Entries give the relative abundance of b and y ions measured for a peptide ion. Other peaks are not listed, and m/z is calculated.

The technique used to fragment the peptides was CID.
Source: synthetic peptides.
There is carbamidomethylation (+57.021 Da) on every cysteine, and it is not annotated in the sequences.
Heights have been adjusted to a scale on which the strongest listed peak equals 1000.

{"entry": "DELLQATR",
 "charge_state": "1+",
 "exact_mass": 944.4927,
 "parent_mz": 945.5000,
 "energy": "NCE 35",
 "x": [358.161,471.245,475.262,588.346,670.341,701.430,771.388,830.473],
 "h": [60,30,20,20,30,410,10,1000],
 "ion": ["b3","b4","y4","y5","b6","y6","b7","y7"]}

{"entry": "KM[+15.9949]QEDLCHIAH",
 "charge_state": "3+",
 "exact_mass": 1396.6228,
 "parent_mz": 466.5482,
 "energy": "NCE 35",
 "x": [156.077,227.114,239.132,276.138,319.147,324.637,340.198,375.689,381.179,404.196,433.203,477.257,497.724,529.723,533.239,561.753,586.265,621.784,635.271,637.287,648.266,750.372,761.350,865.398,921.380,994.441],
 "h": [561,195,146,73,195,49,195,878,98,49,171,342,195,268,122,98,244,415,1000,293,537,49,146,24,49,24],
 "ion": ["y1","y2","y4^2","b2","y5^2","b5^2","y3","y6^2","b6^2","b3","y7^2","y4","y8^2","b8^2","b4","y9^2","b9^2","b10^2","y10^2","y5","b5","y6","b6","y7","b7","y8"]}

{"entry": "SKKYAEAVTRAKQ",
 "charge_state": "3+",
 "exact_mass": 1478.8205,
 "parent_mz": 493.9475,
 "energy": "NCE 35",
 "x": [147.076,216.134,302.182,344.229,351.716,354.190,387.235,389.708,439.243,451.756,487.275,502.310,507.293,567.817,568.807,578.330,603.357,632.854,667.383,702.426,707.372,773.463,778.409,973.543],
 "h": [40,110,20,30,20,10,140,30,60,90,40,20,20,40,400,30,220,1000,660,50,60,40,20,10],
 "ion": ["y1","b2","y5^2","b3","y6^2","b6^2","y7^2","b7^2","b8^2","y8^2","y9^2","y4","b4","b10^2","y10^2","b5","y5","y11^2","b12^2","y6","b6","y7","b7","y9"]}

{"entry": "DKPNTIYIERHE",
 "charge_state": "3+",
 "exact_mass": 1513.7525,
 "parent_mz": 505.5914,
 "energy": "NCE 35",
 "x": [221.114,244.129,278.640,285.119,335.182,342.177,423.709,441.220,473.256,480.251,556.273,570.263,587.796,615.828,636.323,669.357,683.347,684.357,700.370,832.420,846.410],
 "h": [22,34,11,22,11,45,112,45,11,11,101,135,34,34,1000,79,135,157,11,45,214],
 "ion": ["y3^2","b2","b5^2","y2","b6^2","y5^2","y6^2","y3","b8^2","y7^2","b5","y4","y9^2","b10^2","y10^2","b6","y5","b11^2","y11^2","b7","y6"]}

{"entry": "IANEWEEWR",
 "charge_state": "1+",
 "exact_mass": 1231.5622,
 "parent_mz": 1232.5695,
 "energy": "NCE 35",
 "x": [361.198,428.214,490.241,614.293,619.283,743.336,805.363,872.378,934.405,1048.448,1058.458,1119.485],
 "h": [190,40,190,60,40,80,1000,90,140,180,90,110],
 "ion": ["y2","b4","y3","b5","y4","b6","y5","b7","y6","y7","b8","y8"]}

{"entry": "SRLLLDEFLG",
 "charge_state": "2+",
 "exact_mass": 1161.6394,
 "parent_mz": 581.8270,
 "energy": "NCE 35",
 "x": [189.123,336.192,465.234,470.309,487.769,538.311,544.311,693.345,698.420,827.462,974.531],
 "h": [50,40,30,60,360,10,1000,30,50,70,320],
 "ion": ["y2","y3","y4","b4","b8^2","y9^2","b9^2","y6","b6","b7","b8"]}

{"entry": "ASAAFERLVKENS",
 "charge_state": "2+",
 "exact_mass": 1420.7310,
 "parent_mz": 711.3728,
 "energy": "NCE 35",
 "x": [230.114,301.151,367.185,423.246,448.219,477.230,487.767,537.309,561.301,576.299,577.262,596.820,601.830,632.338,658.852,675.854,689.383,733.363,845.484,846.447,974.527,1121.595,1192.632,1263.669],
 "h": [61,102,41,61,122,61,265,41,816,41,184,653,122,653,122,306,347,449,1000,551,1000,633,102,20],
 "ion": ["b3","b4","b7^2","y7^2","b5","y4","y8^2","b10^2","y9^2","y5","b6","y10^2","b11^2","y11^2","b12^2","y12^2","y6","b7","y7","b8","y8","y9","y10","y11"]}